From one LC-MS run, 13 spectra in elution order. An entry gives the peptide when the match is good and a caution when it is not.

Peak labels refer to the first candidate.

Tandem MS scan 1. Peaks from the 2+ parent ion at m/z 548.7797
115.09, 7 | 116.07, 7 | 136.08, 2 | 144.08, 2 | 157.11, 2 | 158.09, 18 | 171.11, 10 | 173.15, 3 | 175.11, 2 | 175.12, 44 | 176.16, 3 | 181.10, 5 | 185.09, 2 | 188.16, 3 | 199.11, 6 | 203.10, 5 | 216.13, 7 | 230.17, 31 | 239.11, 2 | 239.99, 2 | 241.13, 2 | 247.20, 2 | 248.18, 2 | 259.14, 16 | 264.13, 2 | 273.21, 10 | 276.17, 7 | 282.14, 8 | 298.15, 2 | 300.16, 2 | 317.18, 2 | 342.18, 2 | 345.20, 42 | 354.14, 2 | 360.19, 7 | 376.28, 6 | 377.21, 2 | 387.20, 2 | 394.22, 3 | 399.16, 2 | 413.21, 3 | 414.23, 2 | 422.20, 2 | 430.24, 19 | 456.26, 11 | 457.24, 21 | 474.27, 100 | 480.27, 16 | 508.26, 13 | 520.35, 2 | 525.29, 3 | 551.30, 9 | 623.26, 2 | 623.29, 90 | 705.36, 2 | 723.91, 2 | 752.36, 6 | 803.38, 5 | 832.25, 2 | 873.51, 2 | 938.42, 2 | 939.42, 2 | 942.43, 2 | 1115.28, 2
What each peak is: y1 (175.12), y2 (276.17), y3 (377.21), y4 (474.27), y6 (752.36), b1 (345.20), b2 (508.26), b3 (623.29), y1-18 (157.11), y1-17 (158.09), y2-17 (259.14), y3-17 (360.19), y4-18 (456.26), y4-17 (457.24), b5-18 (803.38), a2 (480.27), int(PT-28) (171.11), int(TT-28) (175.11), int(PT-18) (181.10), int(TT-18) (185.09), int(PT) (199.11), int(TT) (203.10), int(PTT-18) (282.14), int(PTT) (300.16), immonium Y (136.08), cleaved tag (230.17)
Assignment: [TMT6plex]-DYDPTTR
Estimated confidence: 0.90
Theoretical neutral mass: 1095.5399 Da
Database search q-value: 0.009

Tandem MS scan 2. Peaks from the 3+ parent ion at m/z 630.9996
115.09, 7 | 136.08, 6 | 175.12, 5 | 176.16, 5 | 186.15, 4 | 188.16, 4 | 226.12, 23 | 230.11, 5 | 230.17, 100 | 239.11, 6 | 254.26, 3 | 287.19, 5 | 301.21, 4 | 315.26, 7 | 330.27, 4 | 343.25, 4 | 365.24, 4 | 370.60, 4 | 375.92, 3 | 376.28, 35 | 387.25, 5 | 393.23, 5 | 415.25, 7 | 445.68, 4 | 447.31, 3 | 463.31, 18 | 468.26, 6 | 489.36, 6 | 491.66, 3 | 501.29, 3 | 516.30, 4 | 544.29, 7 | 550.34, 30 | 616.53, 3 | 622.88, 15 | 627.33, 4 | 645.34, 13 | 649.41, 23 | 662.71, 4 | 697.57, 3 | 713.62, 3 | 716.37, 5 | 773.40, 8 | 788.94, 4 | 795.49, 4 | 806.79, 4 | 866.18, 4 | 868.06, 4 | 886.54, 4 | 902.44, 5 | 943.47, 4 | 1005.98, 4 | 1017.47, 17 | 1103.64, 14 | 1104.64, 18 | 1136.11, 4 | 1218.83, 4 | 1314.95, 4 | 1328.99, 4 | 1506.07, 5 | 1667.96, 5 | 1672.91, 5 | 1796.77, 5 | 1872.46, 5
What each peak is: none
Assignment: unidentified

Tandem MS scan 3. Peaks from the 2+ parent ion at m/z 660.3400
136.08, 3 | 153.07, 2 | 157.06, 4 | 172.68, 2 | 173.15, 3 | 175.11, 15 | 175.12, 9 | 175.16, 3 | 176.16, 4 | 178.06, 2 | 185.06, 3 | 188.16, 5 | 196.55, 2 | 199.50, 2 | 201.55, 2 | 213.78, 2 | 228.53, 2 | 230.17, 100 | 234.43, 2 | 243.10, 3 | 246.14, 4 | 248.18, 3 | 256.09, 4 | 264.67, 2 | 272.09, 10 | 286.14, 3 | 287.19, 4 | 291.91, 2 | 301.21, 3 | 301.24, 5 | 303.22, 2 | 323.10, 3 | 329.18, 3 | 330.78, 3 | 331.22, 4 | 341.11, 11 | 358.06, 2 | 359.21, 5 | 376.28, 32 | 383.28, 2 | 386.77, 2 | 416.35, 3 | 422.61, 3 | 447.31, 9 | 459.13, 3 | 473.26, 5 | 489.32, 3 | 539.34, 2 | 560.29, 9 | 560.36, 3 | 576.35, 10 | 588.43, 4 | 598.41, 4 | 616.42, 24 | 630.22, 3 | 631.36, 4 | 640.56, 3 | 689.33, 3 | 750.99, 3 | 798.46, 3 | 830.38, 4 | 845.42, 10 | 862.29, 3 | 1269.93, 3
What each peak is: none
Assignment: none found

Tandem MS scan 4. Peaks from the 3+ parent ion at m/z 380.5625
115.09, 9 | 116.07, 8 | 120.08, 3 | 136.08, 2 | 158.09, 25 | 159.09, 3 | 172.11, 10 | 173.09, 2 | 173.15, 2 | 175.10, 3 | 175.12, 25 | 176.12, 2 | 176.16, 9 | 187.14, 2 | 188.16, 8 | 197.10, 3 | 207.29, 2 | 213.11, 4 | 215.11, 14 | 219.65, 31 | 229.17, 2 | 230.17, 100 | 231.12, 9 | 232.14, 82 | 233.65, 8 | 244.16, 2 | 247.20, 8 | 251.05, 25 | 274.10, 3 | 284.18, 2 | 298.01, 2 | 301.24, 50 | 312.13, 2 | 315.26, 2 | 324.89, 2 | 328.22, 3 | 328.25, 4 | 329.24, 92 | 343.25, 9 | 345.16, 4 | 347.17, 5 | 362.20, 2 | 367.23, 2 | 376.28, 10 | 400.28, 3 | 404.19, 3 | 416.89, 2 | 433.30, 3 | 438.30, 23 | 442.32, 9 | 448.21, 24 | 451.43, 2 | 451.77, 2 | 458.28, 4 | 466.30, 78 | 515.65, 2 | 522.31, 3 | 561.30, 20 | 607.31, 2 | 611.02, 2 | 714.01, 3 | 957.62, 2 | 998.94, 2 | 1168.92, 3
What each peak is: y1 (175.12), y2 (232.14), y3 (347.17), y4 (448.21), y5 (561.30), b1 (329.24), b2 (466.30), b2(2+) (233.65), y1-17 (158.09), y2-17 (215.11), a1 (301.24), a2 (438.30), int(TDG) (274.10), int(ILT) (328.22), cleaved tag (230.17)
Assignment: [TMT6plex]-VHILTDGR
Estimated confidence: 0.95
Theoretical neutral mass: 1138.6661 Da
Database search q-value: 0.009

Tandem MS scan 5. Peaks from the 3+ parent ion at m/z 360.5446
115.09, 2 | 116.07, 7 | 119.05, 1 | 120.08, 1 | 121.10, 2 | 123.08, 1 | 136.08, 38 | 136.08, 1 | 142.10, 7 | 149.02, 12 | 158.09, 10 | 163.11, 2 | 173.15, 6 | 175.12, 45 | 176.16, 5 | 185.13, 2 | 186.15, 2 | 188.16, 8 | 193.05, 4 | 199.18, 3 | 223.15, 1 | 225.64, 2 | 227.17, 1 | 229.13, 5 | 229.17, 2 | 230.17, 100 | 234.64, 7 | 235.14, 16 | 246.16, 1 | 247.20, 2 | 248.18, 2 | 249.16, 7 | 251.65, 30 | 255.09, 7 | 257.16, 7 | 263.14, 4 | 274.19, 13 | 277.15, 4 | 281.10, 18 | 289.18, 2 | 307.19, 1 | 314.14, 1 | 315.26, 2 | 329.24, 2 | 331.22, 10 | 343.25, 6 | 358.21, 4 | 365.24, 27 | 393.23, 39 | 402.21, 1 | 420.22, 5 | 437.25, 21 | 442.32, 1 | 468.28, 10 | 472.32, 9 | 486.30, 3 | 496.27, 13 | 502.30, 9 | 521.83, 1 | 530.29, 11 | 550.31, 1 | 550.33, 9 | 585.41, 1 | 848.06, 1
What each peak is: none
Assignment: no confident match

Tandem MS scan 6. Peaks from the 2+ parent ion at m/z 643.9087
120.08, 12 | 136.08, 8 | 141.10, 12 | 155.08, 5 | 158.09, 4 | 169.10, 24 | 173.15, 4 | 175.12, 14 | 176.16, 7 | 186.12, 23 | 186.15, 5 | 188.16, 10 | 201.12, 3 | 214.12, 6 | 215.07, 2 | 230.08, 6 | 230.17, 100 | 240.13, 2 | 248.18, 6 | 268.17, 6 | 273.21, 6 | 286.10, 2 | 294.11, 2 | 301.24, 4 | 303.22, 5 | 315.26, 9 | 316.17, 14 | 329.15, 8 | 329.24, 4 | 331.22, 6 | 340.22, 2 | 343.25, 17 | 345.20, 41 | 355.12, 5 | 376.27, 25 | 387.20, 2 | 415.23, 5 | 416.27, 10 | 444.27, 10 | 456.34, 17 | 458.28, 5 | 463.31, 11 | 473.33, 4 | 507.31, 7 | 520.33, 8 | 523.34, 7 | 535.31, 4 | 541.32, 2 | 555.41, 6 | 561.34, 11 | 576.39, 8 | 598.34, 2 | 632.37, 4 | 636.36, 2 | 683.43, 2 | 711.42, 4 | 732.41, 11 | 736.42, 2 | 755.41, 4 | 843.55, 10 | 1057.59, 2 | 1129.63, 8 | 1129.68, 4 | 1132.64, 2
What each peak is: y1 (376.27), y2 (463.31), y3 (576.39), y6 (843.55), b1 (345.20), b2 (444.27), b3 (541.32), b4 (598.34), b5 (711.42), a2 (416.27), a5 (683.43), int(PGL) (268.17), cleaved tag (230.17)
Assignment: [TMT6plex]-DVPGLISK[TMT6plex]
Estimated confidence: 0.90
Theoretical neutral mass: 1285.8011 Da
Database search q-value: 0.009

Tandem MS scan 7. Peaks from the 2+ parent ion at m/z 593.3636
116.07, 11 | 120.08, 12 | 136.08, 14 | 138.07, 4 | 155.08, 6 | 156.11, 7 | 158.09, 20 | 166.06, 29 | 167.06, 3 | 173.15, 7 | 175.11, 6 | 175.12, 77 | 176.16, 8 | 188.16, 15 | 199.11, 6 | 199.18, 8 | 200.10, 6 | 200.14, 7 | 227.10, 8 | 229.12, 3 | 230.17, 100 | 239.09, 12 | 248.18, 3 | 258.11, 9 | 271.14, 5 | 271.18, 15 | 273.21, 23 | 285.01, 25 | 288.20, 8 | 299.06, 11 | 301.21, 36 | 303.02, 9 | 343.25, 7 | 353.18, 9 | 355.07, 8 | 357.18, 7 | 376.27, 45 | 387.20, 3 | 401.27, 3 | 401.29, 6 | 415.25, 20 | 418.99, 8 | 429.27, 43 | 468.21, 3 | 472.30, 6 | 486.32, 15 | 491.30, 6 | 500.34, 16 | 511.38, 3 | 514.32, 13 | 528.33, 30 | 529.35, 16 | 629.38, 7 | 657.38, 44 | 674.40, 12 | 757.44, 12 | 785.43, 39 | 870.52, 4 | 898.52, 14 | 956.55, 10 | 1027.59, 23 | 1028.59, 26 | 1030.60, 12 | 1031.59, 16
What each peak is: y1 (175.12), y2 (288.20), y3 (401.29), y4 (529.35), b1 (301.21), b2 (429.27), b3 (528.33), b4 (657.38), b5 (785.43), b6 (898.52), y1-17 (158.09), y2-17 (271.18), a1 (273.21), a2 (401.27), a3 (500.34), a4 (629.38), a5 (757.44), a6 (870.52), int(QVE) (357.18), cleaved tag (230.17)
Assignment: [TMT6plex]-AQVEQLLR
Estimated confidence: 0.90
Theoretical neutral mass: 1184.7080 Da
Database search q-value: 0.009

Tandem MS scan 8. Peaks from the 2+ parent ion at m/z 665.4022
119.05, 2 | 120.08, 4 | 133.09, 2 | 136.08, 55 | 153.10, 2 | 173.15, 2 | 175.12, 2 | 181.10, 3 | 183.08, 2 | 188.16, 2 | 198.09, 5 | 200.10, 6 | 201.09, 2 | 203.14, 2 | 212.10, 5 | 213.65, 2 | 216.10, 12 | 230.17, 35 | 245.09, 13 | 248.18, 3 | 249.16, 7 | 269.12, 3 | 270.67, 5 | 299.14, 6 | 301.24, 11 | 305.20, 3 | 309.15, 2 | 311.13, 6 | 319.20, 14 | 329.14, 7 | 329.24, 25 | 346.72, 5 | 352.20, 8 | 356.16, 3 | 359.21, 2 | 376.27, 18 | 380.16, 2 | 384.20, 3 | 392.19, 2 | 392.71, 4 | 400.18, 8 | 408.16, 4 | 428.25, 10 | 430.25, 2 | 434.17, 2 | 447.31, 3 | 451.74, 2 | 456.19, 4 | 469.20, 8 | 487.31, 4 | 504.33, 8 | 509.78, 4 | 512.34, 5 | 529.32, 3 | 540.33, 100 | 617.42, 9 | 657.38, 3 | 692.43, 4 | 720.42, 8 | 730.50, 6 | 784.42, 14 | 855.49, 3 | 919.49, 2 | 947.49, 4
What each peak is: y1 (376.27), y2 (504.33), y3 (617.42), y4 (730.50), b2 (201.09), b3 (329.14), b4 (400.18), y2-17 (487.31), b2-18 (183.08), b3-18 (311.13), b5-18 (469.20), cleaved tag (230.17)
Assignment: [Acetyl]-ASQASLLLQK[TMT6plex]
Estimated confidence: 0.90
Theoretical neutral mass: 1328.7867 Da
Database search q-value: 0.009

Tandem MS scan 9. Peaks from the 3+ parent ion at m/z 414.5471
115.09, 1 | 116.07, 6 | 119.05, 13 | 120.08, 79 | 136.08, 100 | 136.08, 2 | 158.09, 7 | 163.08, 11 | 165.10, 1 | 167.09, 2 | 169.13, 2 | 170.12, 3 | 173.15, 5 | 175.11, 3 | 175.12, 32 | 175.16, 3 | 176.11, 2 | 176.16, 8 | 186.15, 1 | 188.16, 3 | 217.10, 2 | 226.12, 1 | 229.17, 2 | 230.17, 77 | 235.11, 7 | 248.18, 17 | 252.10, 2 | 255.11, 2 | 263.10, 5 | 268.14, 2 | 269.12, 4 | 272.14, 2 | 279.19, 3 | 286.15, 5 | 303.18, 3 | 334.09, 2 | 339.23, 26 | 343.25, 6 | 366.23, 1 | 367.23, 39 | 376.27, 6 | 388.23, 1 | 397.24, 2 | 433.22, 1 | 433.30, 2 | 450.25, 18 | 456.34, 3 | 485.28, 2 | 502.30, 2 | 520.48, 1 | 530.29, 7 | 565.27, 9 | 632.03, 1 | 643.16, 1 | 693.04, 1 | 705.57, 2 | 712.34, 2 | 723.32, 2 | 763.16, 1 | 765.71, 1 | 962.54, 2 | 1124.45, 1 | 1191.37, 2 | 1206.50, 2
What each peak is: y1 (175.12), y2 (303.18), y3 (450.25), y4 (565.27), y5 (712.34), b1 (367.23), b2 (530.29), y1-17 (158.09), y2-17 (286.15), y3-17 (433.22), a1 (339.23), a2 (502.30), int(FD-28) (235.11), int(FD) (263.10), immonium F (120.08), immonium Y (136.08), cleaved tag (230.17)
Assignment: [TMT6plex]-HYFDFQR
Estimated confidence: 0.95
Theoretical neutral mass: 1240.6192 Da
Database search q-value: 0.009

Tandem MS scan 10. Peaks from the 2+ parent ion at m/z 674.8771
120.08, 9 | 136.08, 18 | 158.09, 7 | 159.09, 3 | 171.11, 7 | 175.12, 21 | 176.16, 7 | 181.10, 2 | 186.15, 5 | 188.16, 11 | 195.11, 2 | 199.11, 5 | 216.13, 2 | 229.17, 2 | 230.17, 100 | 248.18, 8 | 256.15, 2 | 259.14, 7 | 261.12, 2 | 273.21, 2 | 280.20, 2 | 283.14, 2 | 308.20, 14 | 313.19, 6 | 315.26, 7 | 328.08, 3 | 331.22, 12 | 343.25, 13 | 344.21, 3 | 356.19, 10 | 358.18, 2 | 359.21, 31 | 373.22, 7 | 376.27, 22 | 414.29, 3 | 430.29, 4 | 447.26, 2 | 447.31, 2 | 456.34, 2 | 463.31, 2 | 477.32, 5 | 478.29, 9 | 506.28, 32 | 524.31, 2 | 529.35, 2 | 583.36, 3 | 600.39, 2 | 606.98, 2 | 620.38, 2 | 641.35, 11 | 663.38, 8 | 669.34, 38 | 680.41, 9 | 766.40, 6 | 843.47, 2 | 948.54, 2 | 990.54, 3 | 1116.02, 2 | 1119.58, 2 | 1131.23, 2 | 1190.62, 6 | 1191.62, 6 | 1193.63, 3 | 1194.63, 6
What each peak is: none
Assignment: no reliable match

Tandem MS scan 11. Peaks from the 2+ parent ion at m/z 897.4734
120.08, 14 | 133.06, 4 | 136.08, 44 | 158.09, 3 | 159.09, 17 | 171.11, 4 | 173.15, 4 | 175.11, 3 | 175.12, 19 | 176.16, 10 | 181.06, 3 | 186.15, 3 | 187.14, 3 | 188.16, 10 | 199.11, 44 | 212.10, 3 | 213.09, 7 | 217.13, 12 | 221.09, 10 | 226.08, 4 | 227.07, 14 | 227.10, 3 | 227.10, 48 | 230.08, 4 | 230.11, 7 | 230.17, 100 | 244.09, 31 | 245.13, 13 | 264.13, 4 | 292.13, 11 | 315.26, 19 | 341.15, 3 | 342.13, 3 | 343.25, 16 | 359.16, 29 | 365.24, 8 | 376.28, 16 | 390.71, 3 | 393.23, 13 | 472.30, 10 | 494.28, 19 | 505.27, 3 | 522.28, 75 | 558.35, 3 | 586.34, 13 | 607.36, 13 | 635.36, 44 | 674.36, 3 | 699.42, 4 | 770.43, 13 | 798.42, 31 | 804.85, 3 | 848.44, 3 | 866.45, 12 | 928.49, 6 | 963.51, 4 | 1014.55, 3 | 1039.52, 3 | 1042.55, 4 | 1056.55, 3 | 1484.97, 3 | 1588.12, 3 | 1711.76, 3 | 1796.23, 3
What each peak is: y1 (175.12), y6 (866.45), b1 (343.25), b2 (472.30), b3 (586.34), b4 (699.42), b6 (928.49), b7 (1056.55), y1-17 (158.09), y6-18 (848.44), b7-17 (1039.52), a1 (315.26), a3 (558.35), immonium Y (136.08), immonium W (159.09), cleaved tag (230.17)
Assignment: [TMT6plex]-IENINDQYWTLR
Estimated confidence: 0.85
Other contenders: something else [0.15]
Theoretical neutral mass: 1792.9311 Da
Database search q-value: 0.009

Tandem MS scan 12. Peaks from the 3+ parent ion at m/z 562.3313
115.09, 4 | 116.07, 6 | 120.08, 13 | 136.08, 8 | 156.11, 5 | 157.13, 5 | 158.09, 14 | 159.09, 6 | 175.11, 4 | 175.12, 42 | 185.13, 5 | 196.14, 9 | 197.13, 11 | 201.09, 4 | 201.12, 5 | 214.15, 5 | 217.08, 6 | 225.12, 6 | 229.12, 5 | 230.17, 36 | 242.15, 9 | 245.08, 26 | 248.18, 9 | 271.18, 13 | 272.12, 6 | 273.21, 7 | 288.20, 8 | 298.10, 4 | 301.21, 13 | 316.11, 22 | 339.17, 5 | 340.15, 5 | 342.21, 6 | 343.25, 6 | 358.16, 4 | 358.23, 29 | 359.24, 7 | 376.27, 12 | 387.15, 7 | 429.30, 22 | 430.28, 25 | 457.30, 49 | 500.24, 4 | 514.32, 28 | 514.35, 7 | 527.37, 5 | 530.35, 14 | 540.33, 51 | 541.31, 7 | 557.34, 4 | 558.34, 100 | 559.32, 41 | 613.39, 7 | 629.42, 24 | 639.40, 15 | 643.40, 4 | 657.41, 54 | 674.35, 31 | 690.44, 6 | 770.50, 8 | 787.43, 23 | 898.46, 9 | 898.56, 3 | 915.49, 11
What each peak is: y1 (175.12), y2 (288.20), y3 (359.24), y4 (430.28), y5 (559.32), y6 (674.35), y7 (787.43), y8 (915.49), b1 (301.21), b2 (358.23), b3 (457.30), b4 (558.34), b5 (657.41), b6 (770.50), b7 (898.56), y1-17 (158.09), y2-17 (271.18), y3-17 (342.21), y5-18 (541.31), y8-17 (898.46), b4-18 (540.33), b5-18 (639.40), a1 (273.21), a3 (429.30), a4 (530.35), a5 (629.42), int(AL-28) (157.13), int(AL) (185.13), int(EA) (201.09), int(VT) (201.12), int(IQ-28) (214.15), int(DE-28) (217.08), int(ID) (229.12), int(IQ) (242.15), int(DE) (245.08), int(EAA) (272.12), int(DEA-18) (298.10), int(DEA) (316.11), int(IDE-18) (340.15), int(IDE) (358.16), int(DEAA) (387.15), cleaved tag (230.17)
Assignment: [TMT6plex]-AGVTVIQIDEAALR
Estimated confidence: 0.99
Theoretical neutral mass: 1683.9722 Da
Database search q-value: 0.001

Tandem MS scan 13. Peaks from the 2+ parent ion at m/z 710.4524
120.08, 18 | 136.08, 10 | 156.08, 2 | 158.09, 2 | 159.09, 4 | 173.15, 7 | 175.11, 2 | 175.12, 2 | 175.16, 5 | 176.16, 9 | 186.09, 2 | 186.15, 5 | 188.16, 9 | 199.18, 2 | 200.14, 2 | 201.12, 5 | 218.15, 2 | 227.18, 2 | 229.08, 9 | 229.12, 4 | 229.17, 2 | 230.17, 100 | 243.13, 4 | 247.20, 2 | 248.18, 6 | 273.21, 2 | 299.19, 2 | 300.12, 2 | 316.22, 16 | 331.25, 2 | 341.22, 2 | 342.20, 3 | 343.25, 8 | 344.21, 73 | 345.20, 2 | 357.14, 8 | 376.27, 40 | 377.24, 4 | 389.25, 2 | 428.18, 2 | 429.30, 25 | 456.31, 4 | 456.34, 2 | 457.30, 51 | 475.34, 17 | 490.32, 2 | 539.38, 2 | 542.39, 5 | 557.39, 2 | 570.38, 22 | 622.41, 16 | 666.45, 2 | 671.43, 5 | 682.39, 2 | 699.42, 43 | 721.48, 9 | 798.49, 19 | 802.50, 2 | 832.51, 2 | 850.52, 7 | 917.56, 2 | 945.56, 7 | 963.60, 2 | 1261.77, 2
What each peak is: none
Assignment: no reliable match

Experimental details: Protease used: trypsin. Mass spectrometer: Q Exactive. Fragmentation method: HCD.